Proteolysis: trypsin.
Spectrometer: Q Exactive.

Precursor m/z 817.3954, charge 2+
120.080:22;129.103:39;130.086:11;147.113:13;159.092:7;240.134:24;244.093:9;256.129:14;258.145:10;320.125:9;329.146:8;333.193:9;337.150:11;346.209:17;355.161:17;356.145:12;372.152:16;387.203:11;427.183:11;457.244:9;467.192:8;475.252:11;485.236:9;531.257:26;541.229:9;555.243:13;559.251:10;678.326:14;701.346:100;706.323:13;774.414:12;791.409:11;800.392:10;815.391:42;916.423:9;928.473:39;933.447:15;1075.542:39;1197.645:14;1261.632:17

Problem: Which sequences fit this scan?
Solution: (-17.03)-QKDGFFLNPEEAQK [high]

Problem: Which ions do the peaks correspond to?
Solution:
120.080 F immonium
129.103 y1-H2O+
130.086 y1-NH3+
147.113 y1+
240.134 b2+
258.145 y2-NH3+
320.125 int. DGF
329.146 int. EAQ
337.150 b3-H2O+
346.209 y3+
355.161 b3+
356.145 int. PEE
427.183 int. PEEA
457.244 y4-H2O+
467.192 int. DGFF
475.252 y4+
531.257 a5+
555.243 int. PEEAQ
559.251 b5+
678.326 a6+
701.346 y6+
706.323 b6+
815.391 y7+
916.423 b8-NH3+
928.473 y8+
933.447 b8+
1075.542 y9+
1261.632 y11-H2O+